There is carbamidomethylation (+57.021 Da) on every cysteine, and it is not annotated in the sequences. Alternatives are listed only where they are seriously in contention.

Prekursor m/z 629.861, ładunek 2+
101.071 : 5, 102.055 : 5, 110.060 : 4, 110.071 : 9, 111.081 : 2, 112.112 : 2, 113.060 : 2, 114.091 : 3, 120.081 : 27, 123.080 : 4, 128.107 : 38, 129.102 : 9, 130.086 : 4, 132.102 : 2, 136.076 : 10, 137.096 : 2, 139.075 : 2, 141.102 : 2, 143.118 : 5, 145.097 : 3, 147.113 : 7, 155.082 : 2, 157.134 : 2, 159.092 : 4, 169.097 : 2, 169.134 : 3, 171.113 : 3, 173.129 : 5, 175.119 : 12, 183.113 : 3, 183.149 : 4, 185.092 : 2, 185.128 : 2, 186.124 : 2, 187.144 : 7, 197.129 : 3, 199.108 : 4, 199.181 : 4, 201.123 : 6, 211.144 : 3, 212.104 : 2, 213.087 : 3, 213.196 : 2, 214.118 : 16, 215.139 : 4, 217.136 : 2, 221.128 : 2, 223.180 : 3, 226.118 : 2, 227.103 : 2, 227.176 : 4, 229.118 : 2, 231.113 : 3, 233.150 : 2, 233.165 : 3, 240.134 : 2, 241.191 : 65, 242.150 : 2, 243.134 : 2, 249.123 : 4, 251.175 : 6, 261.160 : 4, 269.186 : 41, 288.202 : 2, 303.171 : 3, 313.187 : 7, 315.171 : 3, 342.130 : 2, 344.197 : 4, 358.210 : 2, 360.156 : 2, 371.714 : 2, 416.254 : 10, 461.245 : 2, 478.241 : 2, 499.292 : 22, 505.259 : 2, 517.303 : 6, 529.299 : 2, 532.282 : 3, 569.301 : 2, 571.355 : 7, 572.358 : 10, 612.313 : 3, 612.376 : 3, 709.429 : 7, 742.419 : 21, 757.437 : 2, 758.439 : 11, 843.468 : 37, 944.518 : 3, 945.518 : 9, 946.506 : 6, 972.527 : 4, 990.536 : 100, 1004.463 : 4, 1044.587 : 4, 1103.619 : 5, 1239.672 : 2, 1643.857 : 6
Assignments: 175.119: y1 +R | 461.245: y4 +TGQ | 532.282: y5 +A | 315.171: y6++ +P | 742.419: y7 +L | 371.714: y7++ | 843.468: y8 +T | 990.536: y9 +F | 1103.619: y10 +I | 269.186: b2 +[+42.0106]-LI | 416.254: b3 +F | 517.303: b4 +T | 612.313: y6-NH3 | 972.527: y9-H2O | 251.175: b2-H2O | 499.292: b4-H2O | 612.376: b5-H2O | 709.429: b6-H2O | 128.107: a1 | 241.191: a2 | 141.102: internal PA-CO | 169.097: internal PA | 183.149: internal LP-CO | 187.144: internal TL-CO | 197.129: internal TL-H2O | 211.144: internal LP | 215.139: internal TL | 221.128: internal FT-CO | 231.113: internal FT-H2O | 233.165: internal IF-CO | 249.123: internal FT | 261.160: internal IF | 101.071: imm(Q) | 120.081: imm(F)
Matches:
1. [+42.0106]-LIFTLPATGQR (75%)
2. another sequence or form (25%)

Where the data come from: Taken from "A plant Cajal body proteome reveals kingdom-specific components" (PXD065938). Species: Nicotiana benthamiana. The sample: material: leaf nuclear fractions and isolated Cajal bodies; extract: fluorescence-activated sorted nuclei and particles, crosslink reversed; method: label-free, Orbitrap Exploris 480, top20 HCD; pooled peak list. Protease for the digest: trypsin. The peak lists were processed by MaxQuant, which moves fragments of known charge to their 1+ m/z.